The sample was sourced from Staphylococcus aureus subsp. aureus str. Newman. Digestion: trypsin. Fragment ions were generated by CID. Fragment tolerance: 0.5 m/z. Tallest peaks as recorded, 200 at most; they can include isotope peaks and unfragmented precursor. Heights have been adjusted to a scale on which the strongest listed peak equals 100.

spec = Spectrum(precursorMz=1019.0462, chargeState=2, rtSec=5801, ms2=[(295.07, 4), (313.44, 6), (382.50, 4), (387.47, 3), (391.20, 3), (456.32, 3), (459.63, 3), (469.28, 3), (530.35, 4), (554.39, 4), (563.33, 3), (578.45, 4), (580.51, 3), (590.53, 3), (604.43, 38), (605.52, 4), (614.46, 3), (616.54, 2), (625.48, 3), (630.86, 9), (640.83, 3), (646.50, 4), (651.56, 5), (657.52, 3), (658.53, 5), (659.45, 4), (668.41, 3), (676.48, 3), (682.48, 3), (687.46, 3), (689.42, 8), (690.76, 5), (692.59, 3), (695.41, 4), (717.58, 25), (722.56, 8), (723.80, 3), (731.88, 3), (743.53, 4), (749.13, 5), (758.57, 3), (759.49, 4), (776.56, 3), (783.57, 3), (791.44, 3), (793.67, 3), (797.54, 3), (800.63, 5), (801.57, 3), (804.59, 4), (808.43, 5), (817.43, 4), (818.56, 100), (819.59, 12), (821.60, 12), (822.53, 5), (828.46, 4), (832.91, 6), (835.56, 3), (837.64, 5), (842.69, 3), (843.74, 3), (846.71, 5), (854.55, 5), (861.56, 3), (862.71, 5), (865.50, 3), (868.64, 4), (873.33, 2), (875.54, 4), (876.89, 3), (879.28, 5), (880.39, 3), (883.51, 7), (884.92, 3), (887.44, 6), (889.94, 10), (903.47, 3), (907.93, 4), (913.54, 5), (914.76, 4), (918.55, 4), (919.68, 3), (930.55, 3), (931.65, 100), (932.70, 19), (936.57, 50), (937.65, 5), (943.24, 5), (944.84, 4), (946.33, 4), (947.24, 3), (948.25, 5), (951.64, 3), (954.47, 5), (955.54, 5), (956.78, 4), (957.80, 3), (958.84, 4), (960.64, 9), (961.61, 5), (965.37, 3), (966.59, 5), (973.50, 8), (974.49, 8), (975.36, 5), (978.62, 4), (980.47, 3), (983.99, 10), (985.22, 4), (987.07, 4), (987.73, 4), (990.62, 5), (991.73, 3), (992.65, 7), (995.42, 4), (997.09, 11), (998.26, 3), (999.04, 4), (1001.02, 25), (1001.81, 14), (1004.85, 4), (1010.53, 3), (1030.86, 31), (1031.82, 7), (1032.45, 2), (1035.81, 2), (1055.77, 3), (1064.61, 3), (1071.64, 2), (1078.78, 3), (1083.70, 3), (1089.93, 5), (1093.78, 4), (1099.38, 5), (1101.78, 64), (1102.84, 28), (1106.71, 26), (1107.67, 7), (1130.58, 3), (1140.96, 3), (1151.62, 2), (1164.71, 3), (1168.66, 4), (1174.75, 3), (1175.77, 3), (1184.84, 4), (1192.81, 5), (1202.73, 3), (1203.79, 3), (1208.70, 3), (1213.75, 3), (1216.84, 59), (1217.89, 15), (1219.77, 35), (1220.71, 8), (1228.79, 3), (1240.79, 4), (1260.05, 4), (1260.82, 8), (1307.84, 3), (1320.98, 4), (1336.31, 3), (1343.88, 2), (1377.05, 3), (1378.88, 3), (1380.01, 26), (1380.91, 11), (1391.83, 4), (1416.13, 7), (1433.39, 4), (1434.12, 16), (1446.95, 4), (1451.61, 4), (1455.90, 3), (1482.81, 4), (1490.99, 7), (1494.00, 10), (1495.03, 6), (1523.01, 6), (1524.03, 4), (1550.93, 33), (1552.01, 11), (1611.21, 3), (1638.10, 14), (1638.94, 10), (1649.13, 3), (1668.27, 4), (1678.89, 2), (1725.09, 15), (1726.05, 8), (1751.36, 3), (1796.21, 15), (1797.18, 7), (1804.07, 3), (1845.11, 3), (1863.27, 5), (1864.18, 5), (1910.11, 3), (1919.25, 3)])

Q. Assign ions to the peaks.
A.
387.47 → y3
604.43 → y5
717.58 → y6
818.56 → y7
931.65 → y8
1030.86 → y9
1101.78 → y10
1216.84 → y11
1380.01 → y12
1494.00 → y13
1550.93 → y14
1638.10 → y15
1725.09 → y16
1796.21 → y17
313.44 → b3
658.53 → b7
821.60 → b8
936.57 → b9
1106.71 → b11
1219.77 → b12
1490.99 → b15
800.63 → y7-H2O
382.50 → b4-H2O
804.59 → b8-NH3
918.55 → b9-H2O
990.62 → b10-NH3
1202.73 → b12-NH3
1845.11 → b18-H2O
793.67 → a8
605.52 → y5 iso1
822.53 → b8 iso1
932.70 → y8 iso1
937.65 → b9 iso1
991.73 → b10-NH3 iso1
1031.82 → y9 iso1
1102.84 → y10 iso1
1107.67 → b11 iso1
1203.79 → b12-NH3 iso1
1217.89 → y11 iso1
1220.71 → b12 iso1
1380.91 → y12 iso1
1495.03 → y13 iso1
1552.01 → y14 iso1
1638.94 → y15 iso1
1726.05 → y16 iso1
1797.18 → y17 iso1

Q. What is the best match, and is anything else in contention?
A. KLASSGNYDAVITLGC[Carbamidomethyl]VIR, 99%